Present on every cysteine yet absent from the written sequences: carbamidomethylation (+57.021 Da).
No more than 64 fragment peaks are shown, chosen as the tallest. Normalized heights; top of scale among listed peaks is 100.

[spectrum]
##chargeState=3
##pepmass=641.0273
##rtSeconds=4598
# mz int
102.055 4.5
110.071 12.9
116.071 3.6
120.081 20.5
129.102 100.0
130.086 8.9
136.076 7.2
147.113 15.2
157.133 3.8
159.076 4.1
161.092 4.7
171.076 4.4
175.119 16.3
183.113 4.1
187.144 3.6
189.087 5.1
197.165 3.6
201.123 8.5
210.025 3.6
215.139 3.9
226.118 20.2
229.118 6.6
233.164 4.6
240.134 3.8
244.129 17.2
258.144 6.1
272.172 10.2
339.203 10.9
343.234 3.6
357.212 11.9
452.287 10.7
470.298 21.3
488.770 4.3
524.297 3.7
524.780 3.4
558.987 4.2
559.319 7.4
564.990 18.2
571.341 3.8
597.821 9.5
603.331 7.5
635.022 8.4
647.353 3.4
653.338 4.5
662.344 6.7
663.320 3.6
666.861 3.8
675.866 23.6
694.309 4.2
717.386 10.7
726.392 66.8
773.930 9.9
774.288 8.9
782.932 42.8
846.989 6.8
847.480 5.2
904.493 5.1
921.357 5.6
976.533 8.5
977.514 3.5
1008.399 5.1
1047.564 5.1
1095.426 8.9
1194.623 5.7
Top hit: LDKLTGVFAPRPSTGPHK
Reliability: 0.99
Also possible: none in contention
Calculated monoisotopic mass: 1920.0581 Da
Precursor mass error: +1.0 ppm
Intensity explained: 77%
Precursor neutral mass: 1920.060 Da
Stretches of unproven order: P10-H17
Marked peaks: 110.071 [H immonium]; 120.081 [F immonium]; 129.102 [y1-H2O]; 130.086 [y1-NH3]; 147.113 [y1]; 159.076 [internal TG]; 161.092 [internal ST-CO]; 171.076 [internal ST-H2O]; 187.144 [internal LT-CO]; 189.087 [internal ST]; 201.123 [a2]; 215.139 [internal LT]; 229.118 [b2]; 240.134 [internal TGV-H2O]; 244.129 [internal DK]; 258.144 [internal TGV]; 339.203 [b3-H2O]; 343.234 [internal KLT]; 357.212 [b3]; 452.287 [b4-H2O]; 470.298 [b4]; 488.770 [y9 2+]; 564.990 [y16 3+]; 571.341 [b5]; 597.821 [y11 2+]; 603.331 [y17 3+]; 635.022 [prec-H2O 3+]; 647.353 [y12 2+]; 666.861 [y13-H2O 2+]; 675.866 [y13 2+]; 717.386 [y14-H2O 2+]; 726.392 [y14 2+]; 773.930 [y15-H2O 2+]; 782.932 [y15 2+]; 846.989 [y16 2+]; 904.493 [y17 2+]; 976.533 [y9]; 1047.564 [y10]; 1194.623 [y11]

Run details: The sample under study is from Homo sapiens. MS2 fragmentation method: HCD.